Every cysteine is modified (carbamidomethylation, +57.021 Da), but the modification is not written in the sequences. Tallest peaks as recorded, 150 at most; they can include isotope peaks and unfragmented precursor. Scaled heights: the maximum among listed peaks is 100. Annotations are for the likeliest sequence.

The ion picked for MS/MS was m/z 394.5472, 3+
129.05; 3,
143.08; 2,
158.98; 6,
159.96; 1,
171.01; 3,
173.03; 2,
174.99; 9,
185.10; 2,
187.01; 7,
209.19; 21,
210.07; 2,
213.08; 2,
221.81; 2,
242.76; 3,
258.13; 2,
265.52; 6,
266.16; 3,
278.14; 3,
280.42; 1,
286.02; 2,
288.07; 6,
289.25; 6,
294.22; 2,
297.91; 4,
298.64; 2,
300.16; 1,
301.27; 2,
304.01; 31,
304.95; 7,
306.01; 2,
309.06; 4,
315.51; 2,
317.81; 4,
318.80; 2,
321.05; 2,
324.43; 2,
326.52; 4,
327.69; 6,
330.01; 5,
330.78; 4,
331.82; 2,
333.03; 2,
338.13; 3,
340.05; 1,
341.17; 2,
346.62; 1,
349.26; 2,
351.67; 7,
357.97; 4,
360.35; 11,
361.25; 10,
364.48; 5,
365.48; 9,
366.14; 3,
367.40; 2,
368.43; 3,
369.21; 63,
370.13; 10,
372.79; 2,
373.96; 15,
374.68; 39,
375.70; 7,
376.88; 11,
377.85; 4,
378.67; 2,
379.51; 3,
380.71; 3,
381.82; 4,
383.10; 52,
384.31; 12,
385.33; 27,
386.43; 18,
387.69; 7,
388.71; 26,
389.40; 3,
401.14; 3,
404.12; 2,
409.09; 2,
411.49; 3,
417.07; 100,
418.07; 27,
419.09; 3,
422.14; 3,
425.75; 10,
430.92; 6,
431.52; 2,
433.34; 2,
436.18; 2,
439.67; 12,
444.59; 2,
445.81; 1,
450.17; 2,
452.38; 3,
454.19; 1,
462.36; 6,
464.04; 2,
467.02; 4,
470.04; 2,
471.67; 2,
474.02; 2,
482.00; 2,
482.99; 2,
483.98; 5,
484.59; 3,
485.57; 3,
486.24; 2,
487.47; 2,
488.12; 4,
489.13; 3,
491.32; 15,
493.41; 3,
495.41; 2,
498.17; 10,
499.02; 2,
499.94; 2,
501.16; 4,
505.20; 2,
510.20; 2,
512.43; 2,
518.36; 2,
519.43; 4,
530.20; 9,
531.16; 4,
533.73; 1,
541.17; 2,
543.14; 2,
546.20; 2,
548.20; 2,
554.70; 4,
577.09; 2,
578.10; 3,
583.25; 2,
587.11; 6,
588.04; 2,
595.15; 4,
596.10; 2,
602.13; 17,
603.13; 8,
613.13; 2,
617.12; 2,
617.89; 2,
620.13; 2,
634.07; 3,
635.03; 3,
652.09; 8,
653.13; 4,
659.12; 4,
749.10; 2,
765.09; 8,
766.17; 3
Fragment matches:
m/z 174.99: y1+
m/z 304.01: y2+
m/z 417.07: y3+
m/z 209.19: y3++
m/z 530.20: y4+
m/z 491.32: y8++
m/z 365.48: y9+++
m/z 338.13: b3+
m/z 595.15: b5+
m/z 383.10: b7++
m/z 439.67: b8++
m/z 374.68: b7-NH3++ or b7-H2O++
m/z 388.71: precursor-H2O+++
m/z 418.07: y3+ isotope
m/z 531.16: y4+ isotope
Candidates:
1. SLHEQGLLER (near certain)
Mods: none | Calculated monoisotopic mass: 1180.6200 Da | Explained intensity: 38% | Cleavages seen: 8 of 9 | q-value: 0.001 | Measured neutral mass: 1180.620 Da

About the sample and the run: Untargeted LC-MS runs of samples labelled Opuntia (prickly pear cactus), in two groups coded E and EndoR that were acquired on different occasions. Protease used: trypsin. Fragmentation used: CID. Fragment masses are of low resolution, good to about 0.5 m/z.